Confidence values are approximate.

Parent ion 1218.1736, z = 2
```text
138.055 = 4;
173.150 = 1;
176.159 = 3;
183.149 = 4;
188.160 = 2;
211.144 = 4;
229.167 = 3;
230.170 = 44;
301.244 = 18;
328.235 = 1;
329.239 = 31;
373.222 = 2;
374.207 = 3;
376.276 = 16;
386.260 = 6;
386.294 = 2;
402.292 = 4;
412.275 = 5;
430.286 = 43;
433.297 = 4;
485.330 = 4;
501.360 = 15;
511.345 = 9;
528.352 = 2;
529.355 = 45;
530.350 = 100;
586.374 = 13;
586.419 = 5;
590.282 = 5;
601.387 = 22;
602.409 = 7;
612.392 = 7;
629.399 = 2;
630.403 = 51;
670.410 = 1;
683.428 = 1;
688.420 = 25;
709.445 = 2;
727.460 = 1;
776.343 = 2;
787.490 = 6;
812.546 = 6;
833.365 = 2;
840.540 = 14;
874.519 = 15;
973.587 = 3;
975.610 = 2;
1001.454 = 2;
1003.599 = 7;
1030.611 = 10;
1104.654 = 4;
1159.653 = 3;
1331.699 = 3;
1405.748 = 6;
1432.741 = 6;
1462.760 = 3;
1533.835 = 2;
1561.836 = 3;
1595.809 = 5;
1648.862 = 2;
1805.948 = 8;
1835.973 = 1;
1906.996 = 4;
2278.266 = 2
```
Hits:
1. (+229.16)-VTVTPIYTDGEGVSVSAPGK(+229.16) | 99%
Modifications: a TMT 6/10/11-plex tag on the N-terminus and a TMT 6/10/11-plex tag on K20
Molecular formula: C103[13C]8H181N23[15N]2O35
Intensity explained: 90%
Bonds covered: 18 of 19
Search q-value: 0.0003
From protein: Collagen alpha-1(XIV) chain (COL14A1, Q05707)
Residues: 806-825
Neutral mass: 2434.333 Da
Peak identities:
183.15	int(PI-CO)
211.14	int(PI)
230.17	intact tag
301.24	a1
329.24	b1
374.21	int(PIY)
376.28	y1
402.29	a2
412.28	b2-H2O
430.29	b2
433.30	y2
501.36	a3
511.35	b3-H2O
529.36	b3
530.35	y3
590.28	int(PIYTD)
601.39	y4
602.41	a4
612.39	b4-H2O
630.40	b4
670.41	y5-H2O
688.42	y5
709.45	b5-H2O
727.46	b5
787.49	y6
812.55	a6
840.54	b6
874.52	y7
973.59	y8
975.61	a7
1003.60	b7
1030.61	y9
1104.65	b8
1159.65	y10
1331.70	y12
1405.75	b11
1432.74	y13
1462.76	b12
1533.84	a13
1561.84	b13
1595.81	y14
1648.86	b14
1805.95	y16
1907.00	y17

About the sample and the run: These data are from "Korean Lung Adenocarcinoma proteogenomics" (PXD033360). The sample material stems from Homo sapiens. Experimental condition: material: lung tissue; clinical group: never-smoker lung adenocarcinoma without EGFR or ALK alteration; extract: tryptic peptides, high-pH reversed-phase fraction, global proteome; fraction: 22. Cleaved with trypsin. Spectra from Q Exactive, fragmentation method HCD.